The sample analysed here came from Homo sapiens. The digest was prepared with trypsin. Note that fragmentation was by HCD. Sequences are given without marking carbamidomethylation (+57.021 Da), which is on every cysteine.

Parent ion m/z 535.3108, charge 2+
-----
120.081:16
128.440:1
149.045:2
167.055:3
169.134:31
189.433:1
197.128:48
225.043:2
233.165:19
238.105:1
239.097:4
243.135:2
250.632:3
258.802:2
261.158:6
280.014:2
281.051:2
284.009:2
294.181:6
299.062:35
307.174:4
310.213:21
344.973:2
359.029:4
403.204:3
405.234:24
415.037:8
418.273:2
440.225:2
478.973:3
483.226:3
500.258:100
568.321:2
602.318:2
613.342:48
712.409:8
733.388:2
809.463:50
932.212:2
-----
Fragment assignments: 403.204 = y4; 500.258 = y5 +P; 250.632 = y5++; 613.342 = y6 +L; 307.174 = y6++; 712.409 = y7 +V; 809.463 = y8 +P; 405.234 = y8++; 261.158 = b2 +LF; 483.226 = y5-NH3; 233.165 = a2; 169.134 = internal PV-CO; 197.128 = internal PV; 310.213 = internal PVL; 120.081 = Imm-F
Rank 1: LFPVLPGNGR - 0.99
Modified residues: none; Chemical formula: C50H80N14O12; Calculated monoisotopic mass: 1068.6080 Da; Precursor error: -0.9 ppm; Backbone bonds with an ion: 5 of 9; Taxon: Homo sapiens; Measured neutral mass: 1068.607 Da; Stretches of unproven order: L1-F2, G7-R10